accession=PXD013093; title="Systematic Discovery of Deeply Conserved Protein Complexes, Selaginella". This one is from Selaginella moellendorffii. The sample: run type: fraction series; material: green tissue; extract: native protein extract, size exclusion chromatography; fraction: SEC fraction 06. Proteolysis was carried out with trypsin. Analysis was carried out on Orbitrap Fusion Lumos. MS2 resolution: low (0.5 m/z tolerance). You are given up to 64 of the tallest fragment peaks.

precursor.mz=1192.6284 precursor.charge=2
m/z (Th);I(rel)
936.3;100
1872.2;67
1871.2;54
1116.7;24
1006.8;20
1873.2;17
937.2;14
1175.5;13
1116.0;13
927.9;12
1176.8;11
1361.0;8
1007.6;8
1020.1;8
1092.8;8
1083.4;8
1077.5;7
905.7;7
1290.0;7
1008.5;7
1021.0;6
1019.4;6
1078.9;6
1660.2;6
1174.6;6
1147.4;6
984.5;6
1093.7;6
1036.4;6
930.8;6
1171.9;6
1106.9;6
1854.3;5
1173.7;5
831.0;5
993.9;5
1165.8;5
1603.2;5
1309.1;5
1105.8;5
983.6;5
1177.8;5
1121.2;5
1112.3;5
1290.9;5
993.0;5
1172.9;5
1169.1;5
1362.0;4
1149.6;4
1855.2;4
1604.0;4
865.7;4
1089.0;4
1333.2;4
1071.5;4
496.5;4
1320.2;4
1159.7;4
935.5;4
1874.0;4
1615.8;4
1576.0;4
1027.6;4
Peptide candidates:
- TVISIPNGPSELAVTEAAW(diox)GLAR (likely, 80%)
Fragment ions: 905.7 y8, 1006.8 y9, 1105.8 y10, 1176.8 y11, 1290.0 y12, 1603.2 y15, 1660.2 y16, 1871.2 y18, 936.3 y18²⁺, 1036.4 y20²⁺, 1092.8 y21²⁺, 496.5 b5-H2O, 1078.9 b11-NH3, 1361.0 b14-H2O, 1007.6 y9 13C, 1177.8 y11 13C, 1290.9 y12 13C, 1604.0 y15 13C, 1872.2 y18 13C